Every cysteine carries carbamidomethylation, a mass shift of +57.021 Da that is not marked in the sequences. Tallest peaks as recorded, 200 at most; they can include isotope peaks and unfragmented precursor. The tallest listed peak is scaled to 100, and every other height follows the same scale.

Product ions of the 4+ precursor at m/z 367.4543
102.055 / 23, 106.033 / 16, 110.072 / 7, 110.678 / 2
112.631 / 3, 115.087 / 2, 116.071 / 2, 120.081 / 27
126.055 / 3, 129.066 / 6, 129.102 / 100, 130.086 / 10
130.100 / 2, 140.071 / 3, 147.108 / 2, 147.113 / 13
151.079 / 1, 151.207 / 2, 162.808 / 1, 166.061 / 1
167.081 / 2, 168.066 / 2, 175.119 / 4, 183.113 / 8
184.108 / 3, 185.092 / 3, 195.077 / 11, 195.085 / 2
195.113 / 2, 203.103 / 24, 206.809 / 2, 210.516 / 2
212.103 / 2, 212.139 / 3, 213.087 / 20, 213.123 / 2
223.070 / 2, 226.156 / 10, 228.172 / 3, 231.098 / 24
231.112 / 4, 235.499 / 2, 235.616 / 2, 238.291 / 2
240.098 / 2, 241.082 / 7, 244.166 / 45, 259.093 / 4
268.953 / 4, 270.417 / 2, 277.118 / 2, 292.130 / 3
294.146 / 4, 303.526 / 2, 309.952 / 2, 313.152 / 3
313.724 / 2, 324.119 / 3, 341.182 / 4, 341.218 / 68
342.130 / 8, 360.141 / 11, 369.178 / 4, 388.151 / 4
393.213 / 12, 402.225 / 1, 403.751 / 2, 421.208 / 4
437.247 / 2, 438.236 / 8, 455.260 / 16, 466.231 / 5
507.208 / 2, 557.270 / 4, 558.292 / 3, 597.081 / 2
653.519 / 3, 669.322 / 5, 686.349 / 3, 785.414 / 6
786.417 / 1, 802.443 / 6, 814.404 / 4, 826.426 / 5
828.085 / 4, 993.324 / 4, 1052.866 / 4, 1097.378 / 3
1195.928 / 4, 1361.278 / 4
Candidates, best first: {"VKKDDAQQVNPPK": "99%"}
Monoisotopic mass: 1465.7889 Da
Share of listed intensity explained: 44%
Cleavages seen: 6 of 12
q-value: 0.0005
Precursor neutral mass: 1465.788 Da
Order not shown by the fragments: V1-K2, K3-Q7, Q8-V9
What each peak is:
y1-H2O+	129.102
y1-NH3+	130.086
y1+	147.113
y2-H2O+	226.156
b2+	228.172
y2+	244.166
y3+	341.218
b7++	393.213
y4-NH3+	438.236
y4+	455.260
b7+	785.414
b7+ isotope	786.417

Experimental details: Species: Schistosoma mansoni. Adult worms perfused from mice at 45 days, fixed in RNAlater, microdissected; sonicated, RapiGest denaturation, reduction/alkylation, trypsin digestion; nano-LC-MS/MS DDA on Q Exactive HF, Orbitrap Fusion (CID/HCD) or Q Exactive (geLC). Experimental condition: material: esophageal fragment; time: adult, 45 days after mouse infection. Digestion enzyme: trypsin.